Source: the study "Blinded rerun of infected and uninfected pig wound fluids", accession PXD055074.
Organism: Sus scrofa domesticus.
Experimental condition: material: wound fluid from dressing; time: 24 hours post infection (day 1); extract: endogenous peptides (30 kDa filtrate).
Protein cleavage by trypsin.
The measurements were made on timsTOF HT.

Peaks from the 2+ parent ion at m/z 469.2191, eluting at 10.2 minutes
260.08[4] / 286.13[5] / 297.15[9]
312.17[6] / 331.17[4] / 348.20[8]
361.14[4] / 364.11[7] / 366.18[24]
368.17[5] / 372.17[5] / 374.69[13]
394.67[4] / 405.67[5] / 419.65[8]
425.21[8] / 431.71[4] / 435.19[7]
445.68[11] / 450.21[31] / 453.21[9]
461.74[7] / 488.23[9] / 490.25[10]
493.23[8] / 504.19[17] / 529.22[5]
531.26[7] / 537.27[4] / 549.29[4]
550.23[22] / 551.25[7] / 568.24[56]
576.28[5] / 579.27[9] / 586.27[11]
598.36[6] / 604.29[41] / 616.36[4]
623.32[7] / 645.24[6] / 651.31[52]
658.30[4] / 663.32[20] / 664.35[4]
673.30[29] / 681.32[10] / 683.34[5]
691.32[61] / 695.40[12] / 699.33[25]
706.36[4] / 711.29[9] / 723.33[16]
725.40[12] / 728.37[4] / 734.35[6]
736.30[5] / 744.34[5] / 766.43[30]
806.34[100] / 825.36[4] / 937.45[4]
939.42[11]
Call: THPGGPGSDL (high)
Mass error: -6.9 ppm | Share of listed intensity explained: 39% | Bonds covered: 4 of 9 | Measured neutral mass: 936.424 Da
Peak identities: internal-PGGPG = 366.18; b9-H2O(2+) = 394.67; b5 = 450.21; internal-PGGPGS = 453.21; y5 = 488.23; b7-H2O = 586.27; a8 = 663.32; b8-H2O = 673.30; y8-H2O = 681.32; b8 = 691.32; y8 = 699.33; b9 = 806.34